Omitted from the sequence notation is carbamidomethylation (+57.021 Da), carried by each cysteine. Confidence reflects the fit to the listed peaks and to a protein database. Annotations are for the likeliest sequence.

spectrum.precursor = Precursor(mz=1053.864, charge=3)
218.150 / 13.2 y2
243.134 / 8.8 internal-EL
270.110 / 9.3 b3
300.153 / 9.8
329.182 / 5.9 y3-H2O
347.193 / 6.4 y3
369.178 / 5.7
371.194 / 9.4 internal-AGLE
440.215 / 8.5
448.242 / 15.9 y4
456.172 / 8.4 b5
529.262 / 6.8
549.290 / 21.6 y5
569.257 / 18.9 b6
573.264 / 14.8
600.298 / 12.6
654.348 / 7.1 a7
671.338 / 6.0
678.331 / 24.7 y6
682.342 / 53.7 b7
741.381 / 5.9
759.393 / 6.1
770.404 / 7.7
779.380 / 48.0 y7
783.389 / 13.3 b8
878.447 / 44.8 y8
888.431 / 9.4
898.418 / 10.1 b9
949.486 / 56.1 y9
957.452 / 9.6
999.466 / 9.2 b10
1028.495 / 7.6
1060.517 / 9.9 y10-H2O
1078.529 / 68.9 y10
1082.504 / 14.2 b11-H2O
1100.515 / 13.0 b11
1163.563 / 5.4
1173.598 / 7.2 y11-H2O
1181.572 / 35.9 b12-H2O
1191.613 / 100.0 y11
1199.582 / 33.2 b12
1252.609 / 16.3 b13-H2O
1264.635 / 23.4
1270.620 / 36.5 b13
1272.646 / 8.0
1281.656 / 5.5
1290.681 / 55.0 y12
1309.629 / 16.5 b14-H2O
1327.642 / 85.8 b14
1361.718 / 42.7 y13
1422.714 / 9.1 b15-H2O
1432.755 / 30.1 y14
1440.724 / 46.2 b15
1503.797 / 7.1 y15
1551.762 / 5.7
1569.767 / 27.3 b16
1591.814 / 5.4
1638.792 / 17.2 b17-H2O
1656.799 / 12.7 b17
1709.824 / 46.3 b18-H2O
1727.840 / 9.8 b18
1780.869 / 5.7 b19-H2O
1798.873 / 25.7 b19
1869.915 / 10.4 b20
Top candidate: GPDGELITDTTVAGLESAAAVIEAVTETTEAK (60%); or PGDGELITDTTVAGLESAAAVIEAVTETTEAK (35%)

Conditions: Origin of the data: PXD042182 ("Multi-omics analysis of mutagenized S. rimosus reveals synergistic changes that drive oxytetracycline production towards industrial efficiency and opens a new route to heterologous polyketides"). Species sampled: Streptomyces rimosus subsp. rimosus. Sample details: material: cells. Digestion of the proteins employed trypsin. MS instrument: Q Exactive HF. Fragment peaks have been charge-reduced to 1+ wherever their charge could be determined.